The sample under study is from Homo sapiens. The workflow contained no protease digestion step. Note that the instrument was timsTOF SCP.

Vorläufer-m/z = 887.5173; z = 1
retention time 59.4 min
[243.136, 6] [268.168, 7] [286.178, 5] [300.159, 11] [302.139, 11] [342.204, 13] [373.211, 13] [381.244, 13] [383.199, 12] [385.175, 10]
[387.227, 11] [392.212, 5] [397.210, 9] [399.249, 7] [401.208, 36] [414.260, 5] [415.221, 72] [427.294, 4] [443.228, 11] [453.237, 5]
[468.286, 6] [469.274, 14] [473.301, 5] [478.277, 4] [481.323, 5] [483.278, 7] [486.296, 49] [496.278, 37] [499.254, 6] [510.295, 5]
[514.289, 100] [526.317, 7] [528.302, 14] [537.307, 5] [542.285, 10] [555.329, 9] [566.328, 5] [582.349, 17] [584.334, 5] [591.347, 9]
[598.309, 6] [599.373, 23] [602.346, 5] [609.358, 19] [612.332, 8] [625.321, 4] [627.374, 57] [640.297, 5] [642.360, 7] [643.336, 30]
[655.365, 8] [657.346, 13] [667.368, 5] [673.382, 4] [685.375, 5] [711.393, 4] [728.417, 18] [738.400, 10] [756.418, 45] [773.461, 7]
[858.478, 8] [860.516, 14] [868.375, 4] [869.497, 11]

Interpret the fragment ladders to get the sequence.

For precursor m/z 887.5173 and charge 1+: neutral mass 886.510 Da.

y ladder from the C-terminus, baseline water + proton = 19.018:
y? 473.301: +454.283 = a stretch that the mass alone does not identify
y? 602.346: +129.045 = E
y? 673.382: +71.036 = A
How far from the last y ion to MH+? 214.14 = a gap that could be L/I + T

The b-ion series, read from the N-terminus, with a start of 1.007 (one proton):
b? 286.178: +285.171 = a stretch that the mass alone does not identify
b? 415.221: +129.043 = E
b? 514.289: +99.068 = V
b? 627.374: +113.085 = L/I
b? 756.418: +129.044 = E
From the end of the b ladder to the whole peptide (MH+, less water): 113.09 = L/I

That gives [gap 214.14]AEVLEL; these steps do not settle the rest. Any L could be I.

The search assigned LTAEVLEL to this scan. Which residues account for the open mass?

LT weighs 214.132, for the gap of 214.14.
Whole peptide: calculated 886.501 Da, measured 886.510.

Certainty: 99%
Labelled peaks:
243.14 → y2-H2O
286.18 → b3
300.16 → int. AEV
302.14 → int. TAE
342.20 → int. EVL
387.23 → a4
397.21 → b4-H2O
401.21 → int. TAEV
415.22 → b4
473.30 → y4
486.30 → a5
496.28 → b5-H2O
514.29 → b5
584.33 → y5-H2O
599.37 → a6
602.35 → y5
609.36 → b6-H2O
627.37 → b6
655.37 → y6-H2O
673.38 → y6
728.42 → a7
738.40 → b7-H2O
756.42 → b7
869.50 → precursor-H2O